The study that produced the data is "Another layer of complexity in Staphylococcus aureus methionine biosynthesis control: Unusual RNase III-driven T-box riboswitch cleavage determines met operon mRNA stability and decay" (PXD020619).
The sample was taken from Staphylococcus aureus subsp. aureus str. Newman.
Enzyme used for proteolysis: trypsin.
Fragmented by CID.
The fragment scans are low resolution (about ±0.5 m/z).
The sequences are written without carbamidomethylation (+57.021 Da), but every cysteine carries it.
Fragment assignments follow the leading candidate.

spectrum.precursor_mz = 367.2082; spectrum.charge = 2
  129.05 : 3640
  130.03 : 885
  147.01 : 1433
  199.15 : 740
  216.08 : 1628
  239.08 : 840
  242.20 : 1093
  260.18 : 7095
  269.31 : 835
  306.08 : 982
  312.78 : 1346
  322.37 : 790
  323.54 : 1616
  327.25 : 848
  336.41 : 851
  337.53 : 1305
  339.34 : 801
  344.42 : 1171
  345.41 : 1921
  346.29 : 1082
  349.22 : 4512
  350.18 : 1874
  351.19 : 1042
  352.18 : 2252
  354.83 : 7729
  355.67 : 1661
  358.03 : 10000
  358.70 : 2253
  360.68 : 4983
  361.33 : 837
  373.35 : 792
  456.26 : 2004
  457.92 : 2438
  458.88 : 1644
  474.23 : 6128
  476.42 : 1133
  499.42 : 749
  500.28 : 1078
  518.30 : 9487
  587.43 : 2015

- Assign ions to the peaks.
  129.05	y(1)-H2O
147.01	y(1)
242.20	y(2)-H2O or b(3)-H2O
260.18	y(2) or b(3)
358.03	parent-H2O^2
373.35	y(3)
456.26	b(5)-H2O or y(4)-H2O
474.23	y(4) or b(5)
587.43	b(6)

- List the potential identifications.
  SGDTLIK - fairly confident

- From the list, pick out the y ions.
  y1 and y3.